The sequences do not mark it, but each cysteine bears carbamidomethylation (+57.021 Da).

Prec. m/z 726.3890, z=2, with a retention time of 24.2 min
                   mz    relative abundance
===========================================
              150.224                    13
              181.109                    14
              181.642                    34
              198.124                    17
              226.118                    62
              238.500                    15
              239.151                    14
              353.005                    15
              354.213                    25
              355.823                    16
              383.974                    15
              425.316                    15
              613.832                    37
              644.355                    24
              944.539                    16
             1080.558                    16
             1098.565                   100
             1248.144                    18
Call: PQKPEDIPVATEK (85%); another sequence or form (15%)
Modified residues: none
Molecular formula: C64H106N16O22
Mass error: -2.3 ppm
Cleavages seen: 3 of 12
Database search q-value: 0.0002
Source protein: Flavoprotein-like protein YCP4 (YCP4, P25349)
Observed mass: 1450.763 Da
Peptide ends: one end was not made by the enzyme
Residues whose order the peaks leave open: P1-Q2, P4-I7, P8-K13
Matched peaks:
a2: 198.124
b2: 226.118
b3: 354.213
y11++: 613.832
y6: 644.355
y10-H2O: 1080.558
y10: 1098.565

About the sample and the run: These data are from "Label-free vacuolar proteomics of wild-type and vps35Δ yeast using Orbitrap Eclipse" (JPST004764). Source organism: Saccharomyces cerevisiae. Conditions of this sample: strain: BY4741; material: isolated vacuoles; genotype: vps35 deletion; time: stationary phase. Proteolytic enzyme: trypsin. Fragmentation was carried out by HCD, with Orbitrap Eclipse as the instrument.